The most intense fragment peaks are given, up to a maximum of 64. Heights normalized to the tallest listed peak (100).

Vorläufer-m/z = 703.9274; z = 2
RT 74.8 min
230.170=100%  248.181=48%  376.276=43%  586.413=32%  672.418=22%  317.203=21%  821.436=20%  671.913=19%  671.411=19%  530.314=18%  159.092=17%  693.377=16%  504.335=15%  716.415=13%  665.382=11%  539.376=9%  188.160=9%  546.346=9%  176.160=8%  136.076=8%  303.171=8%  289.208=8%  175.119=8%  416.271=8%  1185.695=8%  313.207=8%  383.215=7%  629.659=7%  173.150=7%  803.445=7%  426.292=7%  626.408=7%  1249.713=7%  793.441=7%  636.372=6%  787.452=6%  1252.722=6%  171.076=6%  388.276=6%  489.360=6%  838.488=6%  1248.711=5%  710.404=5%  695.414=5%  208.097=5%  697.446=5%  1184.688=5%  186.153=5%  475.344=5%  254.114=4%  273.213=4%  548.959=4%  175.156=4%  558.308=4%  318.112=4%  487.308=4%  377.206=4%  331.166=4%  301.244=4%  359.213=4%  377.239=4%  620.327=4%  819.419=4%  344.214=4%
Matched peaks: 376.276 -> y1+ +K[TMT6plex]; 489.360 -> y2+ +L; 586.413 -> y3+ +P; 317.203 -> b1+ +[TMT6plex]-S; 416.271 -> b2+ +V; 530.314 -> b3+ +N; 693.377 -> b4+ +Y; 821.436 -> b5+ +Q; 697.446 -> y4-NH3+; 289.208 -> a1+; 388.276 -> a2+; 665.382 -> a4+; 793.441 -> a5+; 695.414 -> precursor-NH3++; 136.076 -> Imm-Y; 230.170 -> whole tag
Putative IDs:
1. [TMT6plex]-SVNYQPLK[TMT6plex]	99%
Precursor error: +4.8 ppm; Backbone bonds with an ion: 7 of 7; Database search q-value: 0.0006; Protein match: Neuroligin-2 (Nlgn2, Q69ZK9); Protein's organism: Mus musculus; Measured neutral mass: 1405.840 Da; Specificity: one end was not made by the enzyme

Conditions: The sample under study is from Mus musculus. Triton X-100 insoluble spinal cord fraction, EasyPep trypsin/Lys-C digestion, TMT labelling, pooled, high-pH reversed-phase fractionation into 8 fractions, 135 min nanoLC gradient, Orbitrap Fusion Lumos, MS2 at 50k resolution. The sample: material: spinal cord, Triton X-100 insoluble fraction; extract: 0.5% Triton X-100 insoluble fraction. The protease here was trypsin. Analysis was carried out on Orbitrap Fusion Lumos.